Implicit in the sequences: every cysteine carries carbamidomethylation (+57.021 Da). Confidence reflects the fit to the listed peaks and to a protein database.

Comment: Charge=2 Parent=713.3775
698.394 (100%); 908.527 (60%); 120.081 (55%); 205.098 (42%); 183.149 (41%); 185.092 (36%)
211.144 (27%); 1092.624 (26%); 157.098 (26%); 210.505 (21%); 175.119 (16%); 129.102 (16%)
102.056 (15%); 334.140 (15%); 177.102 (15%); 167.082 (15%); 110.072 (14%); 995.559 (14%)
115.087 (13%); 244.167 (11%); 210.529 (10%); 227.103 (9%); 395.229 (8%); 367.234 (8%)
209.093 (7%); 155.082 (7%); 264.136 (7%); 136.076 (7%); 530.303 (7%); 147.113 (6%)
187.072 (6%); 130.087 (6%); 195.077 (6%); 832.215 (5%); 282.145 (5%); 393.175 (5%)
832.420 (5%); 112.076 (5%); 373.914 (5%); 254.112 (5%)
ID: FGEPSPLPAANAVR
Chance of being right: 0.99
Also possible: nothing close
Chemical formula: C64H100N18O19
Calculated mass: 1424.7412 Da
Precursor error: -0.5 ppm
Bond coverage: 7 of 13
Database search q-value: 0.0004
Precursor neutral mass: 1424.740 Da
Interpreted peaks: 102.056: imm. E, 120.081: imm. F, 157.098: int(PS-CO), 167.082: int(PS-H2O), 175.119: y1, 177.102: a2, 183.149: int(PL-CO), 185.092: int(PS), 187.072: int(GE), 205.098: b2, 209.093: int(EP-H2O), 211.144: int(PL), 227.103: int(EP), 264.136: int(PSP-H2O), 282.145: int(PSP), 334.140: b3, 395.229: int(PSPL), 530.303: y5, 698.394: y7, 908.527: y9, 995.559: y10, 1092.624: y11

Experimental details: This one is from Cupriavidus necator H16. Conditions of this sample: strain: Re2058/pCB113 (derived from H16); material: promoter pull-down eluate from crude protein extract; medium: mineral salts medium with canola oil and urea; treatment: promoter DNA pull-down. Peptides were produced with trypsin as the protease. The measurements were made on Q Exactive HF. Where isotope peaks gave a fragment's charge, it was converted to its singly charged m/z.